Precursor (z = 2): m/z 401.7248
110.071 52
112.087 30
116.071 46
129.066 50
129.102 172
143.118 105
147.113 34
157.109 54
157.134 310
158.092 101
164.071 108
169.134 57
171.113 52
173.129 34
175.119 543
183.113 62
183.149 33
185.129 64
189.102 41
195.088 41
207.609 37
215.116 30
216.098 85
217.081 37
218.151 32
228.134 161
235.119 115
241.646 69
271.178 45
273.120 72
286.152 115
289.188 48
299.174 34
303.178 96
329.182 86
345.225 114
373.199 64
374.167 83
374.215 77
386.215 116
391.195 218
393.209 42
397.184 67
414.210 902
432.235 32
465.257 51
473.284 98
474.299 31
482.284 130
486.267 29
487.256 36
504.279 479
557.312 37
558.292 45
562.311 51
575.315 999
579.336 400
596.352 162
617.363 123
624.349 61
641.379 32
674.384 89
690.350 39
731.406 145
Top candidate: AGVALTDR
How sure: 99%
Other contenders: none in contention
Elemental formula: C33H59N11O12
Precursor mass error: +0.7 ppm
Share of listed intensity explained: 50%
Backbone bonds with an ion: 6 of 7
Order not shown by the fragments: T6-D7
Matched peaks: 112.087 = imm(R-NH3), 129.066 = b2+, 143.118 = internal-VA-CO, 157.109 = y1-H2O+, 157.134 = internal-AL-CO, 158.092 = y1-NH3+, 171.113 = internal-VA, 175.119 = y1+, 185.129 = internal-AL, 217.081 = internal-TD, 228.134 = b3+, 271.178 = a4+, 273.120 = y2-NH3+, 299.174 = b4+, 329.182 = y6-NH3++, 374.167 = y3-NH3+, 391.195 = y3+, 393.209 = parent-NH3++, 486.267 = y4-H2O+, 487.256 = y4-NH3+, 504.279 = y4+, 558.292 = y5-NH3+, 575.315 = y5+, 674.384 = y6+, 731.406 = y7+
Another precursor seems to contribute: REQPLPHGLR, 3+, precursor 401.56. Ions: 286.152 = b2+, 345.225 = y3+, 414.210 = b3+, 482.284 = y4+, 579.336 = y5+, 624.349 = b5+

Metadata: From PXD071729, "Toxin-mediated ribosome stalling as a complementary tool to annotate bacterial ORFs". Sample organism: Mycobacterium tuberculosis H37Rv. Digestion enzyme: trypsin. For these measurements the instrument was Orbitrap Eclipse.